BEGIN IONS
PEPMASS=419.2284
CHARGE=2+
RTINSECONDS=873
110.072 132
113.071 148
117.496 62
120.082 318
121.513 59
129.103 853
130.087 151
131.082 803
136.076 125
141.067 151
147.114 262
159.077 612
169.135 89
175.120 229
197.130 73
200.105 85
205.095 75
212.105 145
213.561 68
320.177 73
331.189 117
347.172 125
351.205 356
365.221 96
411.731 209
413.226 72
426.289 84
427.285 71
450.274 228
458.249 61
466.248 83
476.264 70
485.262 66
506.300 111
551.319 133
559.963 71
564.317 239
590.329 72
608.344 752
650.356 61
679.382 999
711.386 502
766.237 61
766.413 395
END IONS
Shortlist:
1) ASAGTVGFK: 0.99
Mods: none | Molecular formula: C37H60N10O12 | Error: +3.6 ppm | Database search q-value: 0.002 | Termini: one end was not made by the enzyme | Residues whose order the peaks leave open: G7-F8
Annotated peaks:
147.114: y(1)
351.205: y(3)
450.274: y(4)
551.319: y(5)
608.344: y(6)
679.382: y(7)
766.413: y(8)
159.077: b(2)
129.103: y(1)-H2O
130.087: y(1)-NH3
590.329: y(6)-H2O
331.189: y(7)-H2O++
141.067: b(2)-H2O
212.105: b(3)-H2O
131.082: a(2)
120.082: F immonium

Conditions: The analysed material came from Desulfofundulus sp. TPOSR. Conditions of this sample: strain: TPOSR (DSM 110707); genome: GCF_011393055.1; material: cells; treatment: lactate (20 mM) as electron donor; time: mid-exponential phase. Enzyme: trypsin. Setup: Orbitrap Exploris 480, HCD.